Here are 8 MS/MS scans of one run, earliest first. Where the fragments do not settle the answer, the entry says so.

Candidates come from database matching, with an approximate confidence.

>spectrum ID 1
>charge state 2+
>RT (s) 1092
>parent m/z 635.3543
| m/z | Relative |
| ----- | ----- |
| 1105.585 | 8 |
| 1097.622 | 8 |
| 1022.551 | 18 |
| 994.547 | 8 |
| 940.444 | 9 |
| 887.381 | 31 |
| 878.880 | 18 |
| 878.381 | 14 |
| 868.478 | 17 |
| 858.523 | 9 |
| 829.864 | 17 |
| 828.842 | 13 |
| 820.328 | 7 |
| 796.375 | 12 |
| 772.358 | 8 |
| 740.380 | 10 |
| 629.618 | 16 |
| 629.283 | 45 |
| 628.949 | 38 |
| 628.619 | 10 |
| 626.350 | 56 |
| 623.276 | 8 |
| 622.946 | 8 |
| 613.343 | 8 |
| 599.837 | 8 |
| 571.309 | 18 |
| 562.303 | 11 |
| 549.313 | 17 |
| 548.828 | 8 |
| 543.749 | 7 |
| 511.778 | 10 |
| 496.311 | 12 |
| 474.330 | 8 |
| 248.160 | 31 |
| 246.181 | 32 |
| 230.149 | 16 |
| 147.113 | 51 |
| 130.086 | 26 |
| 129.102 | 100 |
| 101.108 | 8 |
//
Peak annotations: y1-H2O at 129.102, precursor-H2O^2+ at 626.350, y1 at 147.113, y2 at 248.160, y1-NH3 at 130.086, b9 at 1022.551, y7 at 868.478, y9^2+ at 549.313, y2-H2O at 230.149, b7 at 796.375, b10^2+ at 562.303, b9^2+ at 511.778, y6 at 740.380, b10-H2O at 1105.585, y4 at 474.330, y9 at 1097.622, imm K at 101.108, y10^2+ at 599.837
First choice: ATTKKEDIITK and a sodium ion in place of a proton (+21.982 Da), position not fixed by the fragments - 90%

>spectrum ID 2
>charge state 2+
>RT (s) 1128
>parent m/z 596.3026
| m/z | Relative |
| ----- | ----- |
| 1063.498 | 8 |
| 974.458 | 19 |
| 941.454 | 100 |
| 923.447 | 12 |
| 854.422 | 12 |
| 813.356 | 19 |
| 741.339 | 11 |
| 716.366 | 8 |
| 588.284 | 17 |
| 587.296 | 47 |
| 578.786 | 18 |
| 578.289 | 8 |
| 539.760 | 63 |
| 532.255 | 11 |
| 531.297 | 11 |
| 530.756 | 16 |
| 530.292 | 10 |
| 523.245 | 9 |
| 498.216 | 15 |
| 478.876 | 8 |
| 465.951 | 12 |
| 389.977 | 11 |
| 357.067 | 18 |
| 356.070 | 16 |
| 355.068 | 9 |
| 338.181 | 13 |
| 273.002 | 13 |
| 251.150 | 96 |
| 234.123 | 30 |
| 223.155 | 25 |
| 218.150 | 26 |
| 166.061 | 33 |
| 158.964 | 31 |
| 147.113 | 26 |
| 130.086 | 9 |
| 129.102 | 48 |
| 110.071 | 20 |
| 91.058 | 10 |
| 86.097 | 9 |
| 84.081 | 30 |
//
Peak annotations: y8 at 941.454, b2 at 251.150, y9^2+ at 539.760, y1-H2O at 129.102, precursor-H2O^2+ at 587.296, imm K-NH3 at 84.081, y2 at 218.150, y1 at 147.113, a2 at 223.155, imm H at 110.071, b8 at 974.458, y9-H2O^2+ at 530.756, y4 at 498.216, b3 at 338.181, y7 at 854.422, y8-H2O at 923.447, y6 at 741.339, b9^2+ at 523.245, y1-NH3 at 130.086, imm L/I at 86.097
First choice: LHSIKDEEAK with a sodium ion in place of a proton (+21.982 Da) (unlocalised) - 90%

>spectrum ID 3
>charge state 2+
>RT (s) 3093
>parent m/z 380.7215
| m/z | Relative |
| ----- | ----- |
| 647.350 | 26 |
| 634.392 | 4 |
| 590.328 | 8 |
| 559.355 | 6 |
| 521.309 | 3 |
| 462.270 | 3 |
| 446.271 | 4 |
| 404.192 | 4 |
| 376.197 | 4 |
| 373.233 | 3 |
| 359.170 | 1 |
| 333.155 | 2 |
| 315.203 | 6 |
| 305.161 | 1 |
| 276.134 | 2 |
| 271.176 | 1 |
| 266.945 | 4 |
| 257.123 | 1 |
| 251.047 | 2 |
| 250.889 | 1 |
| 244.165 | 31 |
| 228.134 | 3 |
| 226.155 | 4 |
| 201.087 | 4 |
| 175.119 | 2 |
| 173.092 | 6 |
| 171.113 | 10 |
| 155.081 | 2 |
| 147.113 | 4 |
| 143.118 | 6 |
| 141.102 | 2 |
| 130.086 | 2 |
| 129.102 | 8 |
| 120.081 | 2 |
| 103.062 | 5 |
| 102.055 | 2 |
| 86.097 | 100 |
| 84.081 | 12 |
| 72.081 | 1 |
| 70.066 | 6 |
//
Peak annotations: imm L/I at 86.097, y2 at 244.165, y7 at 647.350, imm K-NH3 at 84.081, b2 at 171.113, y6 at 590.328, y1-H2O at 129.102, a2 at 143.118, imm P at 70.066, y3 at 315.203, y2-H2O at 226.155, y1 at 147.113, y4 at 462.270, b3 at 228.134, imm F at 120.081, int GGAF at 333.155, int GAF at 276.134, y1-NH3 at 130.086
First choice: LGGAFAPK - 99%

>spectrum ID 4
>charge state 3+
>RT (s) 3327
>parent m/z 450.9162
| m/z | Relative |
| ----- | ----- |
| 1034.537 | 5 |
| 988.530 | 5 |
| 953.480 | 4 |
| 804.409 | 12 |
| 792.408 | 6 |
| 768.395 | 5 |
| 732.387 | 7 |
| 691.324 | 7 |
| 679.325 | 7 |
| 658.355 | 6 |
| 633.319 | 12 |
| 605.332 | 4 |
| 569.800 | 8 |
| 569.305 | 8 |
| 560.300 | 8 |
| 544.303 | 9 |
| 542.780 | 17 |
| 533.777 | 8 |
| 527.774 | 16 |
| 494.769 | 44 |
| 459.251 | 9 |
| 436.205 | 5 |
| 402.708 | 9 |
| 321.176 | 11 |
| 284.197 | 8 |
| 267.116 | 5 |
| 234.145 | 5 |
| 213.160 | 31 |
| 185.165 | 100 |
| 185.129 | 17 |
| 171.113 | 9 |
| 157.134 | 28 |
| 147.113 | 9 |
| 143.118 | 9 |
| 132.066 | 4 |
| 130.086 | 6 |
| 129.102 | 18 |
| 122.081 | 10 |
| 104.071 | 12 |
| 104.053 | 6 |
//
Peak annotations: no ion series assigned
First choice: not identified

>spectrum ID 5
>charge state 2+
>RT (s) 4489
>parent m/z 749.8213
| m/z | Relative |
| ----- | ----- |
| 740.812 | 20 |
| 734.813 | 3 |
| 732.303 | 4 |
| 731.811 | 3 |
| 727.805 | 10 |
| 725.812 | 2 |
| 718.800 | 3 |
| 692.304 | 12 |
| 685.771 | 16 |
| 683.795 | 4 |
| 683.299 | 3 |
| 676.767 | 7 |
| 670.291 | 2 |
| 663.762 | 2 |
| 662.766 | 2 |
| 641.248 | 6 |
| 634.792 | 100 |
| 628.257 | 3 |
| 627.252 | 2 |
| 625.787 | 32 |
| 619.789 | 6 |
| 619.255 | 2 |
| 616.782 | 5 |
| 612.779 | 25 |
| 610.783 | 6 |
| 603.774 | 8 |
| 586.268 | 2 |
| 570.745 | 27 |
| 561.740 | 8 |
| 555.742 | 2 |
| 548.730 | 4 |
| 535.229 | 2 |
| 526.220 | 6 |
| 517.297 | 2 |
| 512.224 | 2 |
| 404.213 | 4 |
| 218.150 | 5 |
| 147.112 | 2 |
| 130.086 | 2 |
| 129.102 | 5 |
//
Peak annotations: no ion series assigned
First choice: not identified

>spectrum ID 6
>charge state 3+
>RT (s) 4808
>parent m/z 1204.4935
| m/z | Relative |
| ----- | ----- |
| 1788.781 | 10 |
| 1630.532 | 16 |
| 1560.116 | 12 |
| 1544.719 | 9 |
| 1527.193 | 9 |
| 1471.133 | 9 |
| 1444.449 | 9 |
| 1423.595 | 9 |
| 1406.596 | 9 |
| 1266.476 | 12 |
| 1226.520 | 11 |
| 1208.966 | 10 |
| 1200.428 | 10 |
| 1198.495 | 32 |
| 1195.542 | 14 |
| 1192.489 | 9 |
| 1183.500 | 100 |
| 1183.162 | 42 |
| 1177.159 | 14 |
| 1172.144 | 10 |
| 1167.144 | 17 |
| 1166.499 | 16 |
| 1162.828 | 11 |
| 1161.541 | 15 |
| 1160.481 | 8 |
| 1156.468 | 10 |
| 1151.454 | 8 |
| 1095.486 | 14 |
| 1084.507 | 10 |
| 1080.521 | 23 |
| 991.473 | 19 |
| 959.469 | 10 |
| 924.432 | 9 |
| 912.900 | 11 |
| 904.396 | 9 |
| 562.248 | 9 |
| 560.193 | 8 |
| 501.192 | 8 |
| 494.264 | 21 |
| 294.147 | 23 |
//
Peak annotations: precursor-CH4SO^3+ 13C at 1183.500, precursor-CH4SO^3+ at 1183.162, precursor-H2O^3+ at 1198.495, y10 at 1080.521, y2 at 294.147, y4 at 494.264, y18^2+ at 991.473, b15 at 1630.532, y11 at 1195.542, b23^2+ at 1266.476, y20^2+ at 1084.507, y18-CH4SO^2+ at 959.469, b22^2+ at 1208.966, b22-NH3^2+ at 1200.428, y8 at 924.432, b13 at 1444.449, b5 at 501.192, b21^2+ at 1151.454
First choice: DEGQAEATNMDEDADGKKEQTDDGVSVEDTVM(+15.99)K, carrying a potassium ion in place of a proton (+37.956 Da) at an undetermined site - 40%

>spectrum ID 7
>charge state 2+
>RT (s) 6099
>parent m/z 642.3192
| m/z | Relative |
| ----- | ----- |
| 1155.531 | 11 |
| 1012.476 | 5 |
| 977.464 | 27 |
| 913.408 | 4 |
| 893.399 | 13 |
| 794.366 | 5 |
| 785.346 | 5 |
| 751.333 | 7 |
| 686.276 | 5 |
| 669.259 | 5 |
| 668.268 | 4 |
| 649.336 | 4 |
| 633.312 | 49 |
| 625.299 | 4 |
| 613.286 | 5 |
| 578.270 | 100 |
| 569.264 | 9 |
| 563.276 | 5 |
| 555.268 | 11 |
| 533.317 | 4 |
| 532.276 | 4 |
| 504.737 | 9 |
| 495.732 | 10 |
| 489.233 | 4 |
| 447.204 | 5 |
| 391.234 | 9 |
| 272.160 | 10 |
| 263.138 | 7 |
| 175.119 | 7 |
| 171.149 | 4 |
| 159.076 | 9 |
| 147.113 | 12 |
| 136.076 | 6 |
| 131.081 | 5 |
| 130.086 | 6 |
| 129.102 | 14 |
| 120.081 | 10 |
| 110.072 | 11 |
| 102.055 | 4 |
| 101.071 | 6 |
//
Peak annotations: precursor-H2O^2+ at 633.312, y1-H2O at 129.102, b9 at 893.399, y1 at 147.113, b3 at 272.160, imm F at 120.081, b2 at 159.076, y3 at 391.234, b7 at 751.333, imm Q at 101.071, y1-NH3 at 130.086, y7 at 785.346, y6-NH3 at 669.259, a2 at 131.081, y6 at 686.276, y10^2+ at 563.276, y9 at 1012.476, y5 at 533.317, y8 at 913.408, y6-H2O at 668.268
First choice: SAIVQVDAAPFK and a calcium ion in place of two protons (+37.947 Da), position not fixed by the fragments - 90%

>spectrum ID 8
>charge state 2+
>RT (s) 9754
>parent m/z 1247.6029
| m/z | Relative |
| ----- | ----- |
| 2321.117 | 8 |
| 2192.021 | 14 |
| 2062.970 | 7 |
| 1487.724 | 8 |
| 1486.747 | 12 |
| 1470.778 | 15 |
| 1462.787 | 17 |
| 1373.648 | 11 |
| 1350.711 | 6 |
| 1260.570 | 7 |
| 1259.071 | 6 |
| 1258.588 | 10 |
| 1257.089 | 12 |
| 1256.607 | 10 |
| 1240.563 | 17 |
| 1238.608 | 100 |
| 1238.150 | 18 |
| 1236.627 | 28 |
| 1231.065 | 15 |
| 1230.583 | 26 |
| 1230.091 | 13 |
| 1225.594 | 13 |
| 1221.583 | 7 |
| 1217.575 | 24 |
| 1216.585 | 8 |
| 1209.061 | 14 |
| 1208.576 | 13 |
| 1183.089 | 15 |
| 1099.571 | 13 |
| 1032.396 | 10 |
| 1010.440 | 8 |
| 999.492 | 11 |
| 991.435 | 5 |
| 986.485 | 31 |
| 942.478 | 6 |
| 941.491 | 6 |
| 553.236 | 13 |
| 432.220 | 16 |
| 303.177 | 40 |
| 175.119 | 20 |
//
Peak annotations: precursor-H2O^2+ at 1238.608, y2 at 303.177, y8 at 986.485, y10 at 1236.627, y1 at 175.119, y12 at 1462.787, b10-H2O at 1240.563, y3 at 432.220, b18 at 2192.021, y9 at 1099.571, b8 at 1032.396, b10 at 1258.588, b17 at 2062.970, y15-H2O^2+ at 942.478
First choice: EQQNAFYEILHLPNLTEEQR with a sodium ion in place of a proton (+21.982 Da) (unlocalised) - 40%

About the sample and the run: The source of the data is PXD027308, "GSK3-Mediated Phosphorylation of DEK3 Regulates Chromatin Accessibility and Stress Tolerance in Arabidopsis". Derived from Arabidopsis thaliana. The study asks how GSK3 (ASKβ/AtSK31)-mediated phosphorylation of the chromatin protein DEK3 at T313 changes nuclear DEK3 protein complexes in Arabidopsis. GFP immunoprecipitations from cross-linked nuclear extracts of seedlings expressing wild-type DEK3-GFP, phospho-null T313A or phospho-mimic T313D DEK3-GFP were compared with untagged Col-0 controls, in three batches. The sample: material: seedling nuclei; time: 10 days old; genotype: DEK3-GFP wild type; treatment: GFP immunoprecipitation; extract: anti-GFP pull-down of cross-linked nuclear extract. Proteins were cut into peptides with trypsin. Spectra from Q Exactive, fragmentation method HCD.